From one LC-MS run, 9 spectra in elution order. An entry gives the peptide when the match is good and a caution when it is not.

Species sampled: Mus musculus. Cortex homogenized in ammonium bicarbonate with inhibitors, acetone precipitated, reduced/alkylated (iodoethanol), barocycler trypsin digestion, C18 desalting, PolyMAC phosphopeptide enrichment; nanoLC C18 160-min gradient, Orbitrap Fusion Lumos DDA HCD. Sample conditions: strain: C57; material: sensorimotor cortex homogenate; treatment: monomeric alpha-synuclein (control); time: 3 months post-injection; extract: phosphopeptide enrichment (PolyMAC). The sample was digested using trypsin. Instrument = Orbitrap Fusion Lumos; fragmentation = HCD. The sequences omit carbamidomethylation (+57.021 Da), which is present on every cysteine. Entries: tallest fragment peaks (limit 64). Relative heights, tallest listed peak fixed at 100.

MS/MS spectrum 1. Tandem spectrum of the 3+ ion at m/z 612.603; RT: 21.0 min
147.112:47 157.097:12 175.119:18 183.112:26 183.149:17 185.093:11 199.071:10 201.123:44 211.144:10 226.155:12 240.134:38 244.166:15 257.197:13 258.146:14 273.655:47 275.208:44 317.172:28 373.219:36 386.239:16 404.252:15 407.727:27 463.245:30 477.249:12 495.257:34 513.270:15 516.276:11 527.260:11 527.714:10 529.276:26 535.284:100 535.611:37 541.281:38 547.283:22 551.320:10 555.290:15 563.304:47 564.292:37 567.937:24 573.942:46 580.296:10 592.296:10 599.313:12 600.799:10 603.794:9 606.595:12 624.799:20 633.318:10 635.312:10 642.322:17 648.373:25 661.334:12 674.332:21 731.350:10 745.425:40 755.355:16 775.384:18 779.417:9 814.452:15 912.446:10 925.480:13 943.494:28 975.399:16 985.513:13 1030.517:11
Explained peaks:
147.112 → y1
275.208 → y2
404.252 → y3
535.284 → y4
648.373 → y5
745.425 → y6
373.219 → y6^2
257.197 → y2-H2O
386.239 → y3-H2O
814.452 → y7-H3PO4
407.727 → y7-H3PO4^2
943.494 → y8-H3PO4
1030.517 → y9-H3PO4
564.292 → y10-H3PO4^2
755.355 → y13-H3PO4^2
513.270 → b5-H3PO4
201.123 → a2
606.595 → parent-H2O^3
Peptide call: EVKSS(ph)PSES(ph)PLMEKK
Posterior probability: 65%
Not ruled out: EVKS(ph)SPSES(ph)PLMEKK, 35%
The peaks do not settle the modification site.

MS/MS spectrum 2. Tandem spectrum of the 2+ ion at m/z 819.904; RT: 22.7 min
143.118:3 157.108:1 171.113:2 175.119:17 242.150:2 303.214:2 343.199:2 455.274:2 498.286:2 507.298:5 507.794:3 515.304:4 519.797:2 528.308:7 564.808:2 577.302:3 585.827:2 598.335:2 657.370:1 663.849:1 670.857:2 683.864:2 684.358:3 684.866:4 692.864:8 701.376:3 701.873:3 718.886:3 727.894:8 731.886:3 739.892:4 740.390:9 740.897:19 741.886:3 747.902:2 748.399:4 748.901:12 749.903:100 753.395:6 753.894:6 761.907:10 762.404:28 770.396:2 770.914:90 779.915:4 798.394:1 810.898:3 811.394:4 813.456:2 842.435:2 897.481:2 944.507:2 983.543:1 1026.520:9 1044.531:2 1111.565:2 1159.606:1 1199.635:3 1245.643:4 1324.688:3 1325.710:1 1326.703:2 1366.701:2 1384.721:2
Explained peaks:
175.119 → y1
515.304 → y4
171.113 → b2
242.150 → b3
842.435 → b8
157.108 → y1-H2O
528.308 → y9-H3PO4^2
1026.520 → b10-H3PO4
1366.701 → b13-H3PO4
683.864 → b13-H3PO4^2
143.118 → a2
770.914 → parent-H3PO4^2
810.898 → parent-H2O^2
811.394 → parent-NH3^2
Peptide call: GLAEDVTRTT(ph)PSRR
Posterior probability: 75%
Not ruled out: GLAEDVTRTTPS(ph)RR, 15%; GLAEDVTRT(ph)TPSRR, 10%
The peaks do not settle the modification site.

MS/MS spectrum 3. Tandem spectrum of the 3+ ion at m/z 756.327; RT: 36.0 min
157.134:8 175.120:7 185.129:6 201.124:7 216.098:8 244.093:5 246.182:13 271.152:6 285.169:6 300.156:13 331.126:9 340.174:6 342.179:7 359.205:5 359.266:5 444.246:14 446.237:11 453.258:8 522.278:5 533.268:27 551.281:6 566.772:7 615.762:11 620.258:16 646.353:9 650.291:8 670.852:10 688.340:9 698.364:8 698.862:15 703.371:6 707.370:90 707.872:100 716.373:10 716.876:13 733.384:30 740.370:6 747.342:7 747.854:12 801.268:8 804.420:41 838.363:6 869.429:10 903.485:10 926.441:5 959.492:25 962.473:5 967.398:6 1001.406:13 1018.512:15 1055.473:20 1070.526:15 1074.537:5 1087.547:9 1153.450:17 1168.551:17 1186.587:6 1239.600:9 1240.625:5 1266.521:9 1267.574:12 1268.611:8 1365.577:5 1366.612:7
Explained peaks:
175.120 → y1
359.205 → y3
446.237 → y4
533.268 → y5
646.353 → y6
733.384 → y7
804.420 → y8
903.485 → y9
1018.512 → y10
285.169 → b2
342.179 → y3-NH3
620.258 → b5-H3PO4
801.268 → b6-H2O
1266.521 → b11-H3PO4
1365.577 → b12-H3PO4
331.126 → internal SQD
Peptide call: RQS(ph)S(ph)VTSQSQDVASLSSPSR
Posterior probability: 90%
Further peaks fit a co-eluting peptide: GDGPVQGTIHFEQK/2 at m/z 756.88, with y4 551.281, y5 688.340, y8 959.492, b10 962.473, y9 1087.547

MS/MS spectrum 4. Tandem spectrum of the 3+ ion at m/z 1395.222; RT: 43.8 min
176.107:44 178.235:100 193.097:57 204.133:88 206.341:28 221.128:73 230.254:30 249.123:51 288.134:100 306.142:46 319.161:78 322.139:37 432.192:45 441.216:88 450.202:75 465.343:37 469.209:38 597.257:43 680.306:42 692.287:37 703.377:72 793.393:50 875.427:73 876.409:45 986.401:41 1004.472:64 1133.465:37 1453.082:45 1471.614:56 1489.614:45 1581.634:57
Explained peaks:
204.133 → y2
319.161 → y3
703.377 → y6
875.427 → y8
1004.472 → y9
249.123 → b2
306.142 → b3
469.209 → b4
597.257 → b5
1489.614 → y14-H3PO4
288.134 → b3-H2O
680.306 → b6-H2O
793.393 → b7-H2O
221.128 → a2
441.216 → a4
322.139 → internal TGY
Peptide call: FTGYQTIQQQS(ph)SSETEGEGGNTADAS(ph)SEEEGDRVEDGK
Posterior probability: 5%
Not ruled out: FTGYQTIQQQSSS(ph)ETEGEGGNTADAS(ph)SEEEGDRVEDGK, 5%; FTGYQTIQQQS(ph)SSETEGEGGNTADASS(ph)EEEGDRVEDGK, 5%; FTGYQTIQQQSSS(ph)ETEGEGGNTADASS(ph)EEEGDRVEDGK, 5%
The peaks do not settle the modification site.

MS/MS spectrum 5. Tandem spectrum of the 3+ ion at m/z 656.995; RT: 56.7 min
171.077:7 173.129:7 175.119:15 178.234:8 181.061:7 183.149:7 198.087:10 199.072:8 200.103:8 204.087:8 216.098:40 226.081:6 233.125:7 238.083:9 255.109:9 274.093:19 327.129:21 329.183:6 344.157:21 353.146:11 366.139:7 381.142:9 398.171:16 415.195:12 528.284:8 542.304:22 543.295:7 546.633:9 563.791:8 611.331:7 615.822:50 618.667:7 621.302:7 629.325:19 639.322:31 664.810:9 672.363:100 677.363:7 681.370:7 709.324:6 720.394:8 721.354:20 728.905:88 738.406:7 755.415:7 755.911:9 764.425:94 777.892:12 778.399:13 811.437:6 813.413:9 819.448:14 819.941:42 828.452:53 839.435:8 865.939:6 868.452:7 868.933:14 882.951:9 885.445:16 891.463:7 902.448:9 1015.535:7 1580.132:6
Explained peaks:
175.119 → y1
709.324 → y5
621.302 → y9^2
664.810 → y10^2
721.354 → y11^2
777.892 → y12^2
813.413 → y13^2
216.098 → b2
344.157 → b3
415.195 → b4
528.284 → b5
611.331 → y5-H3PO4
1015.535 → y8-H3PO4
615.822 → y10-H3PO4^2
672.363 → y11-H3PO4^2
728.905 → y12-H3PO4^2
764.425 → y13-H3PO4^2
828.452 → y14-H3PO4^2
868.933 → y14-NH3^2
198.087 → b2-H2O
199.072 → b2-NH3
327.129 → b3-NH3
398.171 → b4-NH3
839.435 → b8-NH3
200.103 → internal QA
329.183 → internal LSQ
778.399 → y12^2+i
Peptide call: TNQAILSQLYQS(ph)PNRR
Posterior probability: 98%

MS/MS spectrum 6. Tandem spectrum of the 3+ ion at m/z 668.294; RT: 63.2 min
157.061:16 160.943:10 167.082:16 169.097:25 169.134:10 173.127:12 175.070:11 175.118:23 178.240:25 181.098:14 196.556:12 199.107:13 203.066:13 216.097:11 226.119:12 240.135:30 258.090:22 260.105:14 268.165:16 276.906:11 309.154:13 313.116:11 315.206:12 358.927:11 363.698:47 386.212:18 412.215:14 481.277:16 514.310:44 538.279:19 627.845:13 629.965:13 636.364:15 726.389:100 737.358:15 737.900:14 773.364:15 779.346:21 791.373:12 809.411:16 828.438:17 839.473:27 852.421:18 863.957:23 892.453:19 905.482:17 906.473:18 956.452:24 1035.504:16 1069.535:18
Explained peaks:
175.118 → y1
386.212 → y3
514.310 → y4
726.389 → y6
363.698 → y6^2
839.473 → y7
636.364 → y11^2
203.066 → b2
627.845 → y11-NH3^2
175.070 → a2
Peptide call: SDSCS(ph)DFTAILPDKPNR
Posterior probability: 40%
Not ruled out: SDS(ph)CSDFTAILPDKPNR, 35%; SDSCSDFT(ph)AILPDKPNR, 5%; S(ph)DSCSDFTAILPDKPNR, 5%
The peaks do not settle the modification site.

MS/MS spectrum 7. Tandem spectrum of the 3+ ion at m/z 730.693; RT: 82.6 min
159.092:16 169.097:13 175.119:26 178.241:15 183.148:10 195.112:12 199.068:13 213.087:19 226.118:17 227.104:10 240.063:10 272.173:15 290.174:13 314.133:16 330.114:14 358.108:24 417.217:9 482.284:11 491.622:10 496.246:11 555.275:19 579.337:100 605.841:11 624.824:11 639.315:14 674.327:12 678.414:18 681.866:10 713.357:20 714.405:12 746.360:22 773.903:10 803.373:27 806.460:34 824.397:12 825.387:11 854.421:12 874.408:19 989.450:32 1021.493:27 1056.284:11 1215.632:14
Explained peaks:
175.119 → y1
482.284 → y4
579.337 → y5
290.174 → y5^2
678.414 → y6
806.460 → y7
713.357 → y12^2
874.408 → b16-H2O^2
Peptide call: EAKSSFDLPDT(ph)LQVPGLHR
Posterior probability: 35%
Not ruled out: EAKS(ph)SFDLPDTLQVPGLHR, 35%; EAKSS(ph)FDLPDTLQVPGLHR, 20%
The peaks do not settle the modification site.

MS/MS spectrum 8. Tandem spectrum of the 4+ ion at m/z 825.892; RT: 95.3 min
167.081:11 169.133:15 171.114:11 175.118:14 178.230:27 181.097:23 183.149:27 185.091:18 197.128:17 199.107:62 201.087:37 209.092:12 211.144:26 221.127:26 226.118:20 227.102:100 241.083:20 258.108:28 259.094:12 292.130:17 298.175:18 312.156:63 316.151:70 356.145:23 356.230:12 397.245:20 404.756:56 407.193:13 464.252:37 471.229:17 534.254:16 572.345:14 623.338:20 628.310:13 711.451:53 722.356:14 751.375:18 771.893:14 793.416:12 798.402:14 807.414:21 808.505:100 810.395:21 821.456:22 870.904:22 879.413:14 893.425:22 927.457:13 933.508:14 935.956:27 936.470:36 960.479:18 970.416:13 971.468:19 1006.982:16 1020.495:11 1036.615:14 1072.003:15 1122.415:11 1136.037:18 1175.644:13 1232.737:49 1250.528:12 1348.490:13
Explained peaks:
175.118 → y1
711.451 → y6
356.230 → y6^2
808.505 → y7
404.756 → y7^2
1036.615 → y9
1232.737 → y11
171.114 → b2
1348.490 → b13-H3PO4
258.108 → internal AGE
298.175 → internal PTV
312.156 → internal PVD
356.145 → internal EPE
397.245 → internal PTVV
623.338 → internal PEPTVV
Peptide call: VAGEAAET(ph)DS(ph)EPEPEPTVVPVDLPPLVVQR
Posterior probability: 65%
Not ruled out: VAGEAAETDS(ph)EPEPEPT(ph)VVPVDLPPLVVQR, 10%; VAGEAAET(ph)DSEPEPEPT(ph)VVPVDLPPLVVQR, 10%
The peaks do not settle the modification site.

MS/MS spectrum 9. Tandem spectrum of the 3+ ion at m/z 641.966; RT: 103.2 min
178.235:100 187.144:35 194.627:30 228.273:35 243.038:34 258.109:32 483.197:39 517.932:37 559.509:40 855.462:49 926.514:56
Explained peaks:
243.038 → y2
855.462 → b8
926.514 → b9
258.109 → internal EAG
Peptide call: TPMGLLLEALGQEQEAGS(ph)
Posterior probability: 60%